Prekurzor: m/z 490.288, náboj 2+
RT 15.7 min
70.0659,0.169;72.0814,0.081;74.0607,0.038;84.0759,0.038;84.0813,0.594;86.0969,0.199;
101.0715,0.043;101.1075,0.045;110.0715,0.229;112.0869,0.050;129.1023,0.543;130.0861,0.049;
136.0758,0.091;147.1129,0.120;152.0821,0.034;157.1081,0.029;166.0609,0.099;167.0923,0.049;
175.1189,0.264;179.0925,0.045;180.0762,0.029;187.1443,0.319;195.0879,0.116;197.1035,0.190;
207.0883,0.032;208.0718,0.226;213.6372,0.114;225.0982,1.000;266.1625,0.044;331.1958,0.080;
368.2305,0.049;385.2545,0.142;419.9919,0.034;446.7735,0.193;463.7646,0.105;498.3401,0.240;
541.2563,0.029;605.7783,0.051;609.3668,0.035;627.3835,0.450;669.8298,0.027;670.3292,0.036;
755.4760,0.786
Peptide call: SHKELPLR
Confidence: 99%
Next best: none
PTMs: none
Backbone bonds with an ion: 6 of 7
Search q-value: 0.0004
Species: Dreissena polymorpha
Measured neutral mass: 978.561 Da
Residues whose order the peaks leave open: P6-L7
Ion assignments: 225.0982 b2, 755.4760 y6, 84.0813 imm(K-NH3), 627.3835 y5, 175.1189 y1, 498.3401 y4, 110.0715 imm(H), 86.0969 imm(L/I), 446.7735 y7^2+, 197.1035 a2, 70.0659 imm(P), 385.2545 y3, 112.0869 imm(R-NH3), 368.2305 y3-NH3, 101.1075 imm(K), 266.1625 int. HK, 609.3668 y5-H2O, 207.0883 b2-H2O, 157.1081 y1-H2O

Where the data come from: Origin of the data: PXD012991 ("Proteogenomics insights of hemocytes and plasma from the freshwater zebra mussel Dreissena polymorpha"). The biological source of the sample is Dreissena polymorpha. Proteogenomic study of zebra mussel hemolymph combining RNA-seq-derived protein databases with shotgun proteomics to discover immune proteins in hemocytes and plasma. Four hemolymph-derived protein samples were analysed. Proteolysis was carried out with trypsin. The instrument used was Q Exactive.